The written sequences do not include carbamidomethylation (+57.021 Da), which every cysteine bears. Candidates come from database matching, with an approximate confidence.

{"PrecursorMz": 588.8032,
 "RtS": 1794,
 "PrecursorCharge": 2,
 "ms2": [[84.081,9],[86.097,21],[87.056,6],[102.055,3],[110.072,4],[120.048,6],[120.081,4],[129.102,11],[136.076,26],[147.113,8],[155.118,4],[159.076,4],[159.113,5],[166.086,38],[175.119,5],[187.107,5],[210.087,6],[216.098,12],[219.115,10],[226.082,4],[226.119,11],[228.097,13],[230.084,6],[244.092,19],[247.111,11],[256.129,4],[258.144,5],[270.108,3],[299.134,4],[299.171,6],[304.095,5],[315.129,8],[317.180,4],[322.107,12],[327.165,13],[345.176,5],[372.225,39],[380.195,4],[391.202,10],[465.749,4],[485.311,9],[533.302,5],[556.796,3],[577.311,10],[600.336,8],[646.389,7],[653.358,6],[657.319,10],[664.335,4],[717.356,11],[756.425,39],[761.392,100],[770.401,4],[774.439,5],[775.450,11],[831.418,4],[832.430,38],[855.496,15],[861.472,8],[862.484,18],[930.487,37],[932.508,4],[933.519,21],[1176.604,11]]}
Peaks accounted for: 175.119 [y1 +R], 577.311 [y5], 664.335 [y6 +S], 761.392 [y7 +P], 832.430 [y8 +A], 159.076 [b2 +AS], 345.176 [b4 +SV], 228.097 [b3-18], 327.165 [b4-18], 317.180 [a4], 1176.604 [parent], 256.129 [internal APS], 258.144 [internal SVA], 120.081 [immonium F]
First choice: ASSVAPSPFASR (almost certain)
Bond coverage: 6 of 11
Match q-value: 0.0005
From protein: Phospholipid metabolism enzyme regulator (SMACR_05517, A0A8S8ZYQ8)
Position in protein: 111-122
Protein's organism: Sordaria macrospora
Probably mixed in: NEASGALSGLTR (2+), giving 244.092 [b2], 315.129 [b3], 533.302 [y5], 646.389 [y6], 861.472 [y9]

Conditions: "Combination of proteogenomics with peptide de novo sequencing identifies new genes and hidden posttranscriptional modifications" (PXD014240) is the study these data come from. The biological material was derived from Sordaria macrospora. The protein sample was treated with trypsin for digestion.